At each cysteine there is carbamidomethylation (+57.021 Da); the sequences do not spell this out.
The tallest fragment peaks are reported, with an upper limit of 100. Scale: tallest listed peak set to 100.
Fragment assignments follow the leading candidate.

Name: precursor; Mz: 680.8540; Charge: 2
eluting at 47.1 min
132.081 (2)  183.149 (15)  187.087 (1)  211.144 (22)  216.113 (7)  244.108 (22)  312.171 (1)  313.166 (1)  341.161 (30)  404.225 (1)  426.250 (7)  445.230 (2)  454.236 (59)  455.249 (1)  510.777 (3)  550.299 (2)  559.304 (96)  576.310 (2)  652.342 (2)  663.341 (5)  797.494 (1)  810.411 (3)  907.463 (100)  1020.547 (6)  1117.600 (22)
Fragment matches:
404.225 → y(3) +TQR
576.310 → y(5) +TA
663.341 → y(6) +S
810.411 → y(7) +F
907.463 → y(8) +P
1020.547 → y(9) +L
510.777 → y(9)^2+
1117.600 → y(10) +P
559.304 → y(10)^2+
652.342 → y(11)^2+ +W
244.108 → b(2) +GW
341.161 → b(3) +P
445.230 → y(8)-H2O^2+
550.299 → y(10)-H2O^2+
216.113 → a(2)
313.166 → a(3)
183.149 → int PL-CO
211.144 → int PL
Possible peptides:
* GWPLPFSTATQR: very high
Modified residues: none | Chemical formula: C63H93N17O17 | Precursor mass error: -0.1 ppm | Matched intensity: 82% | Bonds covered: 8 of 11 | Neutral mass: 1359.693 Da | Order not shown by the fragments: T8-A9, T10-R12

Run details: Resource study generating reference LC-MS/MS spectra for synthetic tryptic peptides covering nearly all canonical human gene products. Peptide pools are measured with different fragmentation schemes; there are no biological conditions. Conditions of this sample: run type: standard. Dissociation method: HCD. The sample consists of synthetic peptides.